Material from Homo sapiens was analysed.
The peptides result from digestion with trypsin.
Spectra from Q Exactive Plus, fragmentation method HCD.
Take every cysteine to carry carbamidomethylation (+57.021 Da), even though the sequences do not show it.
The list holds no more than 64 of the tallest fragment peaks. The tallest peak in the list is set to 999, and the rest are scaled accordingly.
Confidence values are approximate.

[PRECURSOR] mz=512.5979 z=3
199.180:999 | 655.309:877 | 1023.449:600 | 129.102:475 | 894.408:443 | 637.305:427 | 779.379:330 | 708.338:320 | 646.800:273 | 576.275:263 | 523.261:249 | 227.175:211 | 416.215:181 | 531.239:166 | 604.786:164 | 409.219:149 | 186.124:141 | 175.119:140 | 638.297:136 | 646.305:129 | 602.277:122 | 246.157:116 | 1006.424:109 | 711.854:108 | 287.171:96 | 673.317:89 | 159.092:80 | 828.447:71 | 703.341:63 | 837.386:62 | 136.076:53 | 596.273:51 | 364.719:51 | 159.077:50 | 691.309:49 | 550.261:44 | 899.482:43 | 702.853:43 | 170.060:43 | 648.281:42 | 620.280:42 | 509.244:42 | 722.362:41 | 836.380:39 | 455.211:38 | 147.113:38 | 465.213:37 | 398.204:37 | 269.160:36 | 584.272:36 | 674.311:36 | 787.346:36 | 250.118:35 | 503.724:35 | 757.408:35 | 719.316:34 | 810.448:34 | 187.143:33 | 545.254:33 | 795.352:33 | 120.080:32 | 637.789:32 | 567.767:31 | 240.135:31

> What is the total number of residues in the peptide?
Residue count: 14.

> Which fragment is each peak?
imm(Y) = 136.076; int. TG = 159.077; y1 = 175.119; int. GK = 186.124; a2 = 199.180; b2 = 227.175; y2 = 246.157; int. TGK-H2O = 269.160; int. TGK = 287.171; y3 = 409.219; int. TGKE = 416.215; y4 = 523.261; y10-NH3++ = 567.767; y10++ = 576.275; y11-NH3++ = 596.273; y11++ = 604.786; y5-NH3 = 620.280; y5 = 637.305; y12-H2O++ = 646.305; y12-NH3++ = 646.800; y12++ = 655.309; y6-NH3 = 691.309; y13-H2O++ = 702.853; y13-NH3++ = 703.341; y6 = 708.338; y13++ = 711.854; b7 = 757.408; y7 = 779.379; b8 = 828.447; y8 = 894.408; b9 = 899.482; y9-NH3 = 1006.424; y9 = 1023.449

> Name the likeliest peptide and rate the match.
LITGKEDAANNYAR 99%

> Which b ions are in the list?
b2, b7, b8 and b9.